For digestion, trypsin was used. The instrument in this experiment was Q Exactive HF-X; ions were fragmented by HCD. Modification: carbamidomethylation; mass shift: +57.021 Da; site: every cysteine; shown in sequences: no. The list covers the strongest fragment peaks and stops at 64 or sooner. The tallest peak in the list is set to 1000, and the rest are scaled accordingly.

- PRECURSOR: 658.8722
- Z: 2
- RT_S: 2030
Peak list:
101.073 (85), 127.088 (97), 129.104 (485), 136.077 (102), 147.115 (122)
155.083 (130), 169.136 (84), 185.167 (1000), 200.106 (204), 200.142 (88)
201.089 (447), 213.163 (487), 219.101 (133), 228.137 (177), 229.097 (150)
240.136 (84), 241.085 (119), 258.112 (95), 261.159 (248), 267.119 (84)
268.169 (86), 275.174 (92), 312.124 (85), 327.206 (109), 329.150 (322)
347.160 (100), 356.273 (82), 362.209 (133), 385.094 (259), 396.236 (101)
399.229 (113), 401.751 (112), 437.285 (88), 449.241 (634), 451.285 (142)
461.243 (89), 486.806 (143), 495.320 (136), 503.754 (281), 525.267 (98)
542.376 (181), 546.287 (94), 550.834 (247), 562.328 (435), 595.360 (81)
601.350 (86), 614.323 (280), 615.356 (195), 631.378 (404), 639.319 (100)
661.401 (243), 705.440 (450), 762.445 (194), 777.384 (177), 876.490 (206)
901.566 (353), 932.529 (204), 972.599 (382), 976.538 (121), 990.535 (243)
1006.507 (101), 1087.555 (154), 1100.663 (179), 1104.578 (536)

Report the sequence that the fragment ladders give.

At charge 2+, a precursor m/z of 658.8722 gives a neutral mass of 1315.730 Da.

y series | from C-terminus | start H2O + H+ (19.018):
y1 147.115: +128.097 = K
y2 261.159: +114.044 = N
y3 362.209: +101.050 = T
y4 449.241: +87.032 = S
y5 562.328: +113.087 = L/I
y6 661.401: +99.073 = V
y7 762.445: +101.044 = T
y8 876.490: +114.045 = N
y9 990.535: +114.045 = N
y10 1104.578: +114.043 = N
From: last y ion; to: whole peptide (MH+); difference: 212.16 = perhaps L/I + V (order unknown)

The b ions, taken from the N-terminus, build up from a proton (1.007):
b2 213.163: +212.156 = perhaps L/I + V (order unknown)
b3 327.206: +114.043 = N

That gives (212.156 Da)NNNTVLSTNK; these steps do not settle the rest. L stands for leucine or isoleucine, which have the same mass.

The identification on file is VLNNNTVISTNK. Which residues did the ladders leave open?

212.156 = VL (calculated 212.152)
Whole peptide: calculated 1315.710 Da, measured 1315.730.

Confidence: 0.99
Peak identities: a2+ 185.167; y4+ 449.241; y10+ 1104.578; b2+ 213.163; y1-H2O+ 129.104; y5+ 562.328; y2+ 261.159; y9+ 990.535; y6+ 661.401; y8+ 876.490; y7+ 762.445; y10-NH3+ 1087.555; y3+ 362.209; y1+ 147.115; b3+ 327.206; b6-NH3+ 639.319